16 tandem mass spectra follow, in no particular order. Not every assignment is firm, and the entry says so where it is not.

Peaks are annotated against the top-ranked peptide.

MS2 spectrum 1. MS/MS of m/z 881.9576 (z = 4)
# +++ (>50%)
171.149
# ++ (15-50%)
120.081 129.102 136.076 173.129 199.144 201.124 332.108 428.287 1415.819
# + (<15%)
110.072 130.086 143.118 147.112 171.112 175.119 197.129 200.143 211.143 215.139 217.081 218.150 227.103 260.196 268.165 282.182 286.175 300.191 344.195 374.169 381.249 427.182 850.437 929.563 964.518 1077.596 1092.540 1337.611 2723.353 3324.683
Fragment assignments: y1 +K (147.112), y2 +A (218.150), y4 +PL (428.287), y9 (1092.540), b2 +VV (199.144), b3 +S (286.175), y1-H2O (129.102), y1-NH3 (130.086), y2-NH3 (201.124), b3-H2O (268.165), b4-H2O (381.249), a2 (171.149), int(GI-CO) (143.118), int(GI) (171.112), int(PL) (211.143), int(PLA) (282.182), int(VSL) (300.191), Imm-H (110.072), Imm-F (120.081)
Potential peptides: {"VVSLFSGIGGIELGLHQSGHTTEIFC[+71.0371]EVDPLAK": "60%"}

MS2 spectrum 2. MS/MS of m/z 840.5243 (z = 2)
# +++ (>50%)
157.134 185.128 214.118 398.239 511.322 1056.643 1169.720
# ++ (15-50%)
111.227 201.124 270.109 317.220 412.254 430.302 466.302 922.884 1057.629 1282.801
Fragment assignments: y3 +VAK (317.220), y4 +I (430.302), y11 (1056.643), y12 +I (1169.720), y13 +L (1282.801), b2 +AI (185.128), b4 +VN (398.239), b5 +L (511.322), y2-NH3 (201.124), a2 (157.134), int(VN) (214.118)
Potential peptides: {"AIVNLIGNGIATIIVAK": "90%"}
Intensity explained: 80%; Organism: Bacillus subtilis; Order not fixed by the main ion series: A1-I2, V3-N4, G7-I13, V15-K17

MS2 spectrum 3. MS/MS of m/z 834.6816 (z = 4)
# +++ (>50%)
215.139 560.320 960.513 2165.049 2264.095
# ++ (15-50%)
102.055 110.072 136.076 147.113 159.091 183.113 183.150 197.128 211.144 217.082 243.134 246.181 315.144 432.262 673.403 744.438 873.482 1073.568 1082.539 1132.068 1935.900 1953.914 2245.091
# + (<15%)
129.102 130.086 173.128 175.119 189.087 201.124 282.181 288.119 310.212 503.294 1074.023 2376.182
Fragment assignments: y1 +K (147.113), y2 +V (246.181), y3 +W (432.262), y4 +A (503.294), y5 +G (560.320), y6 +L (673.403), y7 +A (744.438), y8 +E (873.482), y9 +S (960.513), b2 +EI (243.134), b17 (1953.914), b19(2+) +PI (1082.539), b20(2+) +V (1132.068), b21 +I (2376.182), y1-H2O (129.102), y1-NH3 (130.086), b17-H2O (1935.900), b19-NH3(2+) (1074.023), b20-H2O (2245.091), a1 (102.055), a2 (215.139), int(IS-CO) (173.128), int(IS-H2O) (183.113), int(PL-CO) (183.150), int(TS) (189.087), int(IS) (201.124), int(PL) (211.144), int(SE) (217.082), int(SEA) (288.119), int(PIV) (310.212), int(GAW) (315.144), Imm-H (110.072), Imm-Y (136.076), Imm-W (159.091)
Potential peptides: {"EIIDQTSHYGANNYHPLPIVISEALGAWVK": "90%"}
Intensity explained: 84%; Organism: Bacillus subtilis; Order not fixed by the main ion series: E1-I2, I3-L17, P18-I19

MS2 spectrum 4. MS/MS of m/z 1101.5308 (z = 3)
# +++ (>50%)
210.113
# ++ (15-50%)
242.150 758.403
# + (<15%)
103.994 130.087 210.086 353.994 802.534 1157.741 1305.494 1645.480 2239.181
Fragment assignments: y7 (758.403), b3 +GAL (242.150), y1-NH3 (130.087)
Potential peptides: {"GALIGALAGNNEYINAEGTNEQTQDPSAQEVK": "60%"}

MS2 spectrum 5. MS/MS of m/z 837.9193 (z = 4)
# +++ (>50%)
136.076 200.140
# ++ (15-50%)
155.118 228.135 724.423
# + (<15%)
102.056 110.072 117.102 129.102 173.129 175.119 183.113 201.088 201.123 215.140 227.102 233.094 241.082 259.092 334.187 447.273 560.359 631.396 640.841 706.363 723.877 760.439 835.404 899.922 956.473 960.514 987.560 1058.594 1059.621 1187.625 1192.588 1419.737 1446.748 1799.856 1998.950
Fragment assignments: y1 +R (175.119), y5 (724.423), y11(2+) (640.841), y12(2+) +M (706.363), y14(2+) +EE (835.404), y15(2+) +E (899.922), y16(2+) +I (956.473), y17 +S (1998.950), b2 +NI (228.135), b9 (987.560), b10 +A (1058.594), b11 +E (1187.625), b13-H2O (1419.737), a2 (200.140), int(SI-CO) (173.129), int(SI-H2O) (183.113), int(AE) (201.088), int(SI) (201.123), int(MT) (233.094), int(EE-H2O) (241.082), int(EE) (259.092), int(PVH) (334.187), int(IPVH) (447.273), int(PVHIL) (560.359), int(PVHILA) (631.396), Imm-E (102.056), Imm-H (110.072), Imm-Y (136.076)
Potential peptides: {"NIPVHILAEAEYSIEEEMTATPADFFVRR": "90%"}
Intensity explained: 79%; Organism: Bacillus subtilis; Order not fixed by the main ion series: N1-I2, P3-E9, T19-D24, F25-R28

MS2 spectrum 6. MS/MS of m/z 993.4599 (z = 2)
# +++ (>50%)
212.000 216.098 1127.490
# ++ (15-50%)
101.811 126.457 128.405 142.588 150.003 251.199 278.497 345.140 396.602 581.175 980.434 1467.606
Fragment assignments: y8 (980.434), y9 +F (1127.490), b2 +TN (216.098), b3 +E (345.140)
Potential peptides: {"TNESSNLIFTNM[+15.9949]NDELK": "90%"}
Intensity explained: 37%; Organism: Bacillus subtilis; Order not fixed by the main ion series: T1-N2, S4-I8, T10-K17

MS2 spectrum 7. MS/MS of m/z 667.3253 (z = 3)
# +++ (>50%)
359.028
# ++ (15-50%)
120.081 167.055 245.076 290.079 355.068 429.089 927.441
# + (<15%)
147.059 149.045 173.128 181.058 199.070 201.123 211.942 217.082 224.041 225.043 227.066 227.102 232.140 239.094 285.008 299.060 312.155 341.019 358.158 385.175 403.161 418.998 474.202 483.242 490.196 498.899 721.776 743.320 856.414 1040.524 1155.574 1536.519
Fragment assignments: y2 +GR (232.140), y4 +NH (483.242), y6 +EM (743.320), y7 +L (856.414), y8 +A (927.441), y9 +I (1040.524), y10 +D (1155.574), b2 +ED (245.076), b3 +I (358.158), b2-H2O (227.066), a2 (217.082), int(LC[+71.0371]D) (403.161), int(C[+71.0371]DIA) (474.202), int(SLC[+71.0371]D) (490.196)
Potential peptides: {"EDIISLC[+71.0371]DIALEMNHGR": "90%"}
Organism: Bacillus subtilis

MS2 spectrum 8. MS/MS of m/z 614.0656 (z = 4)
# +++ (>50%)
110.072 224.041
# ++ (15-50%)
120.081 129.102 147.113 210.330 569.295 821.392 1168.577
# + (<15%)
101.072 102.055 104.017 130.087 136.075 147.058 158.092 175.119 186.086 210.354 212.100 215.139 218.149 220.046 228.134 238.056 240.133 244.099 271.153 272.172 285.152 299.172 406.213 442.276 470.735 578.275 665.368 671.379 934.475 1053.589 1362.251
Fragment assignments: y1 +K (147.113), y2 +A (218.149), y8 (821.392), y9 +L (934.475), b4 (569.295), b4(2+) (285.152), b5(3+) +I (228.134), b6(2+) +E (406.213), b7(2+) +E (470.735), b9 +ID (1168.577), y1-H2O (129.102), y1-NH3 (130.087), y11-NH3(2+) (578.275), int(LT) (215.139), Imm-Q (101.072), Imm-E (102.055), Imm-H (110.072), Imm-F (120.081)
Potential peptides: {"RQFHIEEIDLTHLTGSEQTAK": "90%"}
Intensity explained: 56%; Organism: Bacillus subtilis; Order not fixed by the main ion series: R1-H4, I8-D9, L10-H12, T14-T19

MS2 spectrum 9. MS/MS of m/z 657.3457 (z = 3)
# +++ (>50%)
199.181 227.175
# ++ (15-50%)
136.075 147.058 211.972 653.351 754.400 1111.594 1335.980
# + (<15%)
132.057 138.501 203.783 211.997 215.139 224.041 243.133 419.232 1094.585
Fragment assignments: y5 (653.351), y6 +T (754.400), y9 +PFL (1111.594), b2 +LL (227.175), y9-NH3 (1094.585), a2 (199.181), int(LT) (215.139), int(IE) (243.133)
Potential peptides: {"LLIETDC[+71.0371]PFLTPHPFR": "90%"}
Organism: Bacillus subtilis

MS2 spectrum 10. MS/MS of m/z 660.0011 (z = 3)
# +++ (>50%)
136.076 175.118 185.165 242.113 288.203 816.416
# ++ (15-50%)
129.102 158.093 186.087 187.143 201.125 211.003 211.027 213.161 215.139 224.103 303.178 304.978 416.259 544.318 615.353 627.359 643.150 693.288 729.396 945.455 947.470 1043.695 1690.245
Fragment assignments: y1 +R (175.118), y2 +Q (303.178), y3 +L (416.259), y4 +Q (544.318), y5 +A (615.353), y6 +N (729.396), b2 +VL (213.161), y1-NH3 (158.093), a2 (185.165), int(NA) (186.087), int(IT-CO) (187.143), int(IT) (215.139), Imm-Y (136.076)
Potential peptides: {"VLGKDEITDYDNAQLQR": "90%"}
Intensity explained: 48%; Organism: Bacillus subtilis; Order not fixed by the main ion series: V1-L2, G3-D11

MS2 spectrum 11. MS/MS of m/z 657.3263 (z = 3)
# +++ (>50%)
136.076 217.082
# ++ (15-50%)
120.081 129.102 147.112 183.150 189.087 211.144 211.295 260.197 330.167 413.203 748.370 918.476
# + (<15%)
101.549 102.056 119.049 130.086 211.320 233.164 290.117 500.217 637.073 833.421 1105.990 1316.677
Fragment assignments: y1 +K (147.112), y2 +I (260.197), y6 (748.370), y8 +GL (918.476), b2 +SE (217.082), b3 +L (330.167), y1-H2O (129.102), y1-NH3 (130.086), a2 (189.087), int(PL-CO) (183.150), int(PL) (211.144), int(PLSD) (413.203), Imm-E (102.056), Imm-F (120.081), Imm-Y (136.076)
Potential peptides: {"SELFPLSDYGLTEEEIK": "90%"}
Intensity explained: 82%; Organism: Bacillus subtilis; Order not fixed by the main ion series: S1-E2, F4-Y9, G10-L11, T12-E15

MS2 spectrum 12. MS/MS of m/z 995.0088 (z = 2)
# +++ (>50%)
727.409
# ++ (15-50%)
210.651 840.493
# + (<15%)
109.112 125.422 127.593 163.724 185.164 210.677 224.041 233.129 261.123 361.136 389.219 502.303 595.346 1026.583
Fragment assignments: y4 (389.219), y5 +L (502.303), y7 +PQ (727.409), y8 +I (840.493), y9 +W (1026.583), int(SSAD) (361.136)
Potential peptides: {"ISSADSMASLWIPQLGGQK": "90%"}
Intensity explained: 64%; Organism: Bacillus subtilis; Order not fixed by the main ion series: I1-L10, P13-Q14, G16-K19

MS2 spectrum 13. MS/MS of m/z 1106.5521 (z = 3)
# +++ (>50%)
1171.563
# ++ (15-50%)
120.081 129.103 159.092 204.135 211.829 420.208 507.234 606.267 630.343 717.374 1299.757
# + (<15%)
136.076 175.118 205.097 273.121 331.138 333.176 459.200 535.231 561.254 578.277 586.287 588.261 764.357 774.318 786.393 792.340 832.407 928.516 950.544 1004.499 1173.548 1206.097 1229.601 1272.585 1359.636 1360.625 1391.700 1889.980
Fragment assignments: y2 +GK (204.135), y3 +E (333.176), y10 (1171.563), y10(2+) (586.287), b7(2+) (420.208), y1-H2O (129.103), b5-NH3 (588.261), Imm-F (120.081), Imm-Y (136.076)
Potential peptides: {"AKFEEAYGVEIDGKPGLDNIQM[+15.9949]LHAIEEGK": "60%"}

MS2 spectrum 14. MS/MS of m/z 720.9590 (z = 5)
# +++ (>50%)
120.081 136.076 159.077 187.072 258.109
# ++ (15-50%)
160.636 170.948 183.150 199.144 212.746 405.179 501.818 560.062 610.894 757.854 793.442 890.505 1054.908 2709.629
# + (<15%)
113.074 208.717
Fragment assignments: y6 (793.442), y7 +P (890.505), b2 +DA (187.072), b3 +A (258.109), b4 +F (405.179), a2 (159.077), Imm-F (120.081), Imm-Y (136.076)
Potential peptides: {"DAAFADIFTAVQQHAVEAERYDYVPLYEIQK": "60%"}

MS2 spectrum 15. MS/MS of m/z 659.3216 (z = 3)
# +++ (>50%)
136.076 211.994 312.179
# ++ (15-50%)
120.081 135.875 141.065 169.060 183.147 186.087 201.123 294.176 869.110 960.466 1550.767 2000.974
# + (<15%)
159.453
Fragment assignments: y2 +HR (312.179), y8 (960.466), b2 +AN (186.087), b2-NH3 (169.060), Imm-F (120.081), Imm-Y (136.076)
Potential peptides: {"ANYDQPLTIFASDIDHR": "60%"}

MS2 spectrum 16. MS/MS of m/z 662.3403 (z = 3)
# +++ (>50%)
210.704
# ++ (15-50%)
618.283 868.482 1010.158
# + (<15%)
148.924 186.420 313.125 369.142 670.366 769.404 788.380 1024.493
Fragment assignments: y5 (618.283), y7 +GI (788.380), b8 (868.482)
Potential peptides: {"DADRIVVVTNNGIEEQGR": "60%"}

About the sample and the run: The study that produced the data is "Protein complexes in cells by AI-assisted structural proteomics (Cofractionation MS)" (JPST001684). Species sampled: Bacillus subtilis subsp. subtilis str. 168. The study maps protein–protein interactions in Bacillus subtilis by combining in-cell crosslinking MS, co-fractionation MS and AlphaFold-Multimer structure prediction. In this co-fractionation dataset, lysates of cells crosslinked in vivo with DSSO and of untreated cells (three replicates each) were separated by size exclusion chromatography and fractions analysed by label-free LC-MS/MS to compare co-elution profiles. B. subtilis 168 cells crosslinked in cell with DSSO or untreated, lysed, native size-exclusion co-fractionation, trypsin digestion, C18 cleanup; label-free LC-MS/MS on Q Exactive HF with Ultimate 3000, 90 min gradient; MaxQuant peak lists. enzyme=trypsin.